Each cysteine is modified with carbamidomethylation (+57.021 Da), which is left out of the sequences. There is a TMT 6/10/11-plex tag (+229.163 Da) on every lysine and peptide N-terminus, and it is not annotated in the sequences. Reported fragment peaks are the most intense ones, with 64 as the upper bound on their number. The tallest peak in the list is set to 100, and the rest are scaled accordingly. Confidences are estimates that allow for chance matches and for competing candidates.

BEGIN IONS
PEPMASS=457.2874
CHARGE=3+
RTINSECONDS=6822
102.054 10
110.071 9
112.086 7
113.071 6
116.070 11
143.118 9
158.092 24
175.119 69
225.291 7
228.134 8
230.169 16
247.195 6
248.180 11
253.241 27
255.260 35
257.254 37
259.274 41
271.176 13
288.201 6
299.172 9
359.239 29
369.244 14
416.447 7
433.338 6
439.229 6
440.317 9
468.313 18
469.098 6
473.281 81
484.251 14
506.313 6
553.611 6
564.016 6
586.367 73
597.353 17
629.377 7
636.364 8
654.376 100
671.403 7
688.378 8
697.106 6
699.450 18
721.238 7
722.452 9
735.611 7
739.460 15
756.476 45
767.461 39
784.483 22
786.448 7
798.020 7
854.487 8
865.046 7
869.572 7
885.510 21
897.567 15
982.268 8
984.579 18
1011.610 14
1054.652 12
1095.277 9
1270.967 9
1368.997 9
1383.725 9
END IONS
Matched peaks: 102.054 (immonium E), 112.086 (immonium R-NH3), 158.092 (y1-NH3), 175.119 (y1), 228.134 (int(LN)), 230.169 (cleaved tag), 271.176 (y2-NH3), 288.201 (y2), 299.172 (int(LNA)), 359.239 (y3), 468.313 (b2-NH3), 473.281 (y4), 506.313 (b7 2+), 586.367 (y5), 597.353 (b3-NH3), 654.376 (b4-NH3), 671.403 (b4), 699.450 (y6), 756.476 (y7), 767.461 (b5-NH3), 784.483 (b5), 869.572 (a6), 885.510 (y8), 897.567 (b6), 984.579 (y9), 1011.610 (b7)
Leading candidate: RVEGLLNALR, near certain
Modified residues: only the fixed ones; Formula: C57[13C]4H109N18[15N]O16; Calculated monoisotopic mass: 1368.8404 Da; Precursor mass error: -0.0 ppm; Share of listed intensity explained: 62%; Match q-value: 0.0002; Source protein: CYRIA/CYRIB Rac1 binding domain-containing protein (MGAL_10B050588, A0A8B6FTK4); Organism: Mytilus galloprovincialis; Precursor neutral mass: 1368.840 Da

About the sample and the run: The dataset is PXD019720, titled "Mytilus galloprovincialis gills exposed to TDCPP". In terms of species, the sample is from Mytilus galloprovincialis. Gill proteins extracted in urea/thiourea/CHAPS, pooled (4 gills), acetone-precipitated, reduced, alkylated, trypsin-digested, TMT6plex-labelled, high-pH reversed-phase fractionated (8 fractions); nanoLC-MS/MS on an LTQ Orbitrap Elite. Conditions of this sample: run type: fraction series; material: gills; mixed conditions: control, solvent control (acetone) and TDCPP 10 µg/L at 7 and 28 days; extract: high pH reversed-phase peptide fraction; fraction: fraction 7. Proteolytic enzyme: trypsin. Mass spectrometer: LTQ Orbitrap Elite.